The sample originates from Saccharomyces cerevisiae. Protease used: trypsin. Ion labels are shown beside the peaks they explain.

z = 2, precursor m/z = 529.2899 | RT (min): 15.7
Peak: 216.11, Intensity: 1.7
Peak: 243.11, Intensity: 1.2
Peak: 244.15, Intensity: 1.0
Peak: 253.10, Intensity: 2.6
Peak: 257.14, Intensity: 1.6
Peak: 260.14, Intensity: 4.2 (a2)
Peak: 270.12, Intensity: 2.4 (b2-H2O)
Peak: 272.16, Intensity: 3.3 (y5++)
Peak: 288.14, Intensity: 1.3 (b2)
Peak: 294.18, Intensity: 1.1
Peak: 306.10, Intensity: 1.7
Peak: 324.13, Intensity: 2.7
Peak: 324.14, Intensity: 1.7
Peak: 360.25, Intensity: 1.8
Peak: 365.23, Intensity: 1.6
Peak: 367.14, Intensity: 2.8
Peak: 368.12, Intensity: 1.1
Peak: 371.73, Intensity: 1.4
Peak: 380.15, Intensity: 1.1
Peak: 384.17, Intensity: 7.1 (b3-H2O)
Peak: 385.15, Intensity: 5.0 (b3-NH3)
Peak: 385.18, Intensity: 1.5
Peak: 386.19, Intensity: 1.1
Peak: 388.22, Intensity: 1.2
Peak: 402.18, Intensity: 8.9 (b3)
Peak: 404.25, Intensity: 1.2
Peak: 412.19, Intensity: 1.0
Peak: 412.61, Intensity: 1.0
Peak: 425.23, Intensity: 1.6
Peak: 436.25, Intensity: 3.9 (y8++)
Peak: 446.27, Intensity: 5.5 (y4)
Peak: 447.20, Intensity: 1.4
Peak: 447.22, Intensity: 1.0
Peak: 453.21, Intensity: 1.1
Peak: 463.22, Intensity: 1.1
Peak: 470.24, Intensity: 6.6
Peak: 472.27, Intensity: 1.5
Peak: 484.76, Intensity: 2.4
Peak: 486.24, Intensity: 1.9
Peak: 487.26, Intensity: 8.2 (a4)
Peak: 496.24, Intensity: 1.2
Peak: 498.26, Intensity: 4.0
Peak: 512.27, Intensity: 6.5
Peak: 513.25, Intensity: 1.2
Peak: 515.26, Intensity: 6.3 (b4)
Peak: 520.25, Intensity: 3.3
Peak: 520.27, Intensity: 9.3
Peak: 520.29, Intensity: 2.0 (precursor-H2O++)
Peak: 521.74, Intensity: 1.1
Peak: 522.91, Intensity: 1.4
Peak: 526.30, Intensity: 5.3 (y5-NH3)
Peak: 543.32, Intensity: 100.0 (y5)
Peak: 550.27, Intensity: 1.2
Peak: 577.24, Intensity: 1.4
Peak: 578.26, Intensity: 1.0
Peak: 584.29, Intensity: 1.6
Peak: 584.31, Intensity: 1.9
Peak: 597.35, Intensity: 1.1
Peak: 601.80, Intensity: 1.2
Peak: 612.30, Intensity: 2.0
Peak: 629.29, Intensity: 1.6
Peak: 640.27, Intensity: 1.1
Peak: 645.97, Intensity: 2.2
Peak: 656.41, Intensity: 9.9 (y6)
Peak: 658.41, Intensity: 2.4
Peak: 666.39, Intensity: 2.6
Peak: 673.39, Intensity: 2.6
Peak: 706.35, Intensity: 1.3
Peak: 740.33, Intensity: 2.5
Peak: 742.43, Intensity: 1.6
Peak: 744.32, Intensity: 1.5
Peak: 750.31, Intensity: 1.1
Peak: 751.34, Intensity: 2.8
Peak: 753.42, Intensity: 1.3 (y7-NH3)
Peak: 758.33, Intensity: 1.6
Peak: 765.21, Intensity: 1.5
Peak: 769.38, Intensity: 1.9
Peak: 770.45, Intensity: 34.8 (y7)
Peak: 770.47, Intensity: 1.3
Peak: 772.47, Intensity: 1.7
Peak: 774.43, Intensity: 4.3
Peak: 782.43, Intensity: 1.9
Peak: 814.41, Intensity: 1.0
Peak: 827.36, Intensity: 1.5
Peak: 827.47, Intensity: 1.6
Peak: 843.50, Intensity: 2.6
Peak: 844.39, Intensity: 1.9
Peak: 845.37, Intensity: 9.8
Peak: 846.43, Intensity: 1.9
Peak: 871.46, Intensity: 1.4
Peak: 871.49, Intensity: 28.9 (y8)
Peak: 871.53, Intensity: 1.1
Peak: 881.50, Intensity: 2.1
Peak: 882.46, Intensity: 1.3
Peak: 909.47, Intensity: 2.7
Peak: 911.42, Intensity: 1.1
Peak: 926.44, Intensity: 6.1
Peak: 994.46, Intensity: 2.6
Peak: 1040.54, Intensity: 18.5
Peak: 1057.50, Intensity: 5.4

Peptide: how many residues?
The peptide has 9 residues.

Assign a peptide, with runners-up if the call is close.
{"WTNIPSIAR": "98%"}

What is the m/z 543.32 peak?
For m/z 543.32, the assignment is y5: the last 5 residues (PSIAR), charge 1+.

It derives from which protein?
Steryl acetyl hydrolase 1 (SAY1, P53324), residues 409 to 417.

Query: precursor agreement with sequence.
The m/z should be 529.2931 in theory, so the error is -6.0 ppm.

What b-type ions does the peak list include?
b2, b3 and b4.